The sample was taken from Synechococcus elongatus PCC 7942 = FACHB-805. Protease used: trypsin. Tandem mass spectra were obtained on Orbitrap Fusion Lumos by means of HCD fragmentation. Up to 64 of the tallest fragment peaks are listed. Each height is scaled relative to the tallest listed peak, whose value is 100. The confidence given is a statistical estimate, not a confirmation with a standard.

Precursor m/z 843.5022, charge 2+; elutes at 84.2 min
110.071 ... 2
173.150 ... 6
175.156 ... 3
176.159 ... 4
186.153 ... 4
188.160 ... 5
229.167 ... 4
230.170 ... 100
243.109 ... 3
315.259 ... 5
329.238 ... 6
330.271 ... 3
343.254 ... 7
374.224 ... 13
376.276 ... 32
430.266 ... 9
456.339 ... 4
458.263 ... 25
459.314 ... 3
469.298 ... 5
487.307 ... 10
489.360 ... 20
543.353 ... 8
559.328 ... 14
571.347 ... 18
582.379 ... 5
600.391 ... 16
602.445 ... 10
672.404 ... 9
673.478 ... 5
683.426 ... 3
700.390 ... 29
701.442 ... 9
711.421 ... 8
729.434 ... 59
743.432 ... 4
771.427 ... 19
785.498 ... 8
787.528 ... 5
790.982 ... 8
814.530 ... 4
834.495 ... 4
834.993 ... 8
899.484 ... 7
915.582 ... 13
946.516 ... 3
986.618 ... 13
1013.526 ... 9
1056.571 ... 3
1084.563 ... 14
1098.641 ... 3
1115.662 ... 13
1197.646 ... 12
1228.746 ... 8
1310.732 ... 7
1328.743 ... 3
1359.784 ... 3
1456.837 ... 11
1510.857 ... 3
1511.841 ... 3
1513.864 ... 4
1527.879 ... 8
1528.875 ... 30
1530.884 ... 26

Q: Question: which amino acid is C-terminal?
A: Lysine, i.e. K.

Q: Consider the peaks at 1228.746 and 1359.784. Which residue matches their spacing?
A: The spacing of 131.038 matches methionine (M), whose residue mass is 131.040.

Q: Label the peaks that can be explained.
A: 376.276 y1 +K[TMT6plex] | 489.360 y2 +L | 602.445 y3 +L | 673.478 y4 +A | 787.528 y5 +N | 915.582 y7 +AG | 986.618 y8 +A | 1115.662 y9 +E | 1228.746 y10 +L | 1359.784 y11 +M | 458.263 b2 +[TMT6plex]-PM | 571.347 b3 +L | 700.390 b4 +E | 771.427 b5 +A | 899.484 b7 +AG | 1013.526 b8 +N | 1084.563 b9 +A | 1197.646 b10 +L | 1310.732 b11 +L | 1098.641 y9-NH3 | 430.266 a2 | 543.353 a3 | 672.404 a4 | 743.432 a5 | 1056.571 a9 | 834.495 precursor-H2O 2+ | 834.993 precursor-NH3 2+ | 243.109 internal-AGN | 230.170 tag ion

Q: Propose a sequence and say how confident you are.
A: [TMT6plex]-PMLEAAGNALLK[TMT6plex] (prob. 99%)

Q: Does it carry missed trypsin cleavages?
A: There are none.

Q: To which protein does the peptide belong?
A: DUF1997 domain-containing protein (Synpcc7942_0880, Q31PV9), residues 138 to 149.